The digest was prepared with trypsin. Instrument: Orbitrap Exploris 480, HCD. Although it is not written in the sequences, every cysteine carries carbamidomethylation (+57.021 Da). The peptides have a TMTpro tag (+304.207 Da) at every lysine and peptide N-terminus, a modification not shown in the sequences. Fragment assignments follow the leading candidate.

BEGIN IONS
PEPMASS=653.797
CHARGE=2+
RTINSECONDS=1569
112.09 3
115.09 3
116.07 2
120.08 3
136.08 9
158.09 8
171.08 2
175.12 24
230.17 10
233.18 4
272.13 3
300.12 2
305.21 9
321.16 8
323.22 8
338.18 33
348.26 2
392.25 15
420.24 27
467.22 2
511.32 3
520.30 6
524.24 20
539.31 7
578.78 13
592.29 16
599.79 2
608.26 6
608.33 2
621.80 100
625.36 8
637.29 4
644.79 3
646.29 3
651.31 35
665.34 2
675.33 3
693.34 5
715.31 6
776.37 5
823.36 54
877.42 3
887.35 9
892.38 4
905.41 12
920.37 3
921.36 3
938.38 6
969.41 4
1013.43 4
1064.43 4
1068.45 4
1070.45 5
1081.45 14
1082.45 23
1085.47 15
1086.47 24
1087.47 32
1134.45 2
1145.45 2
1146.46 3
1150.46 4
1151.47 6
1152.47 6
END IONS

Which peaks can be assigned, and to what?
175.12 [y1], 338.18 [y2], 467.22 [y3], 715.31 [y5], 887.35 [y7], 420.24 [b1], 592.29 [b3], 693.34 [b4], 969.41 [b6], 158.09 [y1-NH3], 321.16 [y2-NH3], 651.31 [y5-CH4SO], 823.36 [y7-CH4SO], 675.33 [b4-H2O], 776.37 [b5-CH4SO], 905.41 [b6-CH4SO], 392.25 [a1], 665.34 [a4], 621.80 [precursor-CH4SO 2+], 644.79 [precursor-H2O 2+], 112.09 [imm R-NH3], 136.08 [imm Y], 305.21 [tag ion]

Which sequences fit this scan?
  N(+0.98)GDTM(+15.99)EYR, probability 99%

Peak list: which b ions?
b1, b3, b4 and b6.